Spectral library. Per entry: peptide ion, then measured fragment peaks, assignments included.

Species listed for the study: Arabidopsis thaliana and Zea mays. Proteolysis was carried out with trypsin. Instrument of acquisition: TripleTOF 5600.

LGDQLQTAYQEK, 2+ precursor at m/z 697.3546
212.114 [213] 225.131 [225] 242.169 [140] 244.101 [555] 258.152 [225] [a3] 276.164 [384] [y2] 286.147 [521] [b3] 292.146 [256] 301.116 [341] [internal GDQ] 301.161 [214]
303.168 [341] 352.164 [256] 353.194 [213] 369.176 [182] 386.196 [393] [y3-18] 386.219 [171] 387.196 [521] [y3-17] 397.176 [234] [b4-17] 404.211 [182] [y3] 414.196 [341] [b4]
454.230 [171] 482.263 [171] 499.294 [299] [a5] 507.266 [256] 510.272 [171] [b5-17] 527.283 [171] [b5] 567.247 [222] 567.269 [626] [y4] 567.303 [213] 575.280 [213]
620.323 [183] [y5-18] 638.291 [182] [y5] 638.344 [512] 688.348 [182] [p-18^2+] 703.318 [129] 739.355 [965] [y6] 739.388 [580] 739.407 [299] 749.326 [140] 829.437 [213]
832.377 [213] 849.393 [299] [y7-18] 850.370 [140] [y7-17] 850.437 [341] 851.423 [172] 867.421 [999] [y7] 867.463 [225] 878.398 [140] 922.494 [85] 945.480 [97]
962.540 [86] 979.477 [97] 980.474 [256] 980.509 [555] [y8] 980.627 [128] 981.546 [268] 1069.603 [85] 1073.529 [97] 1224.610 [85] 1263.655 [128]
1264.617 [129] 1280.649 [97] [y11] 1281.629 [129]
Conf.: 99%